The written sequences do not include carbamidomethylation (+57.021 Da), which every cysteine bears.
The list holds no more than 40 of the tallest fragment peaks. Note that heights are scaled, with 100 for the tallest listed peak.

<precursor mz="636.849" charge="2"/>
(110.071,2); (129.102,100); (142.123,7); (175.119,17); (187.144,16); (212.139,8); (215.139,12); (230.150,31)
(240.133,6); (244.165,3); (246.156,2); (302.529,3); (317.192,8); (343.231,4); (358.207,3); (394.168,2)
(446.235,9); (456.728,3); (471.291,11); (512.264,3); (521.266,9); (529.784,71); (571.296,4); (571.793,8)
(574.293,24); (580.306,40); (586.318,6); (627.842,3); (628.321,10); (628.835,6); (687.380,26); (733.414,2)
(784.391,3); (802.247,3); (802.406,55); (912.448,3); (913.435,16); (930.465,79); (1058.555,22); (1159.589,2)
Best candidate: ITKQDIQEAAR
Reliability: very strong
Also possible: -
Formula: C53H93N17O19 | Matched intensity: 77% | Cleavages seen: 10 of 10 | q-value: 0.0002 | Protein match: Dihydrolipoamide acetyltransferase component of pyruvate dehydrogenase complex (sucB, Q0RFF3) | Protein's organism: Frankia alni | Observed mass: 1271.683 Da | Stretches of unproven order: none
Fragment assignments: {"175.119": "y_1", "246.156": "y_2", "317.192": "y_3", "446.235": "y_4", "574.293": "y_5", "687.380": "y_6", "802.406": "y_7", "930.465": "y_8", "1058.555": "y_9", "529.784": "y_9^2+", "580.306": "y_10^2+", "215.139": "b_2", "343.231": "b_3", "471.291": "b_4", "586.318": "b_5", "784.391": "y_7-18", "912.448": "y_8-18", "913.435": "y_8-17", "456.728": "y_8-18^2+", "521.266": "y_9-17^2+", "571.296": "y_10-18^2+", "571.793": "y_10-17^2+", "187.144": "a_2", "627.842": "precursor-18^2+", "212.139": "TK-18 internal", "230.150": "TK internal", "358.207": "TKQ internal"}

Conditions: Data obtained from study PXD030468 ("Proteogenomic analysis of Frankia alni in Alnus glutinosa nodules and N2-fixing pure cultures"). Taxon: Frankia alni. Recorded for this sample: strain: ACN14a. Enzyme: trypsin. Acquisition instrument: Q Exactive HF.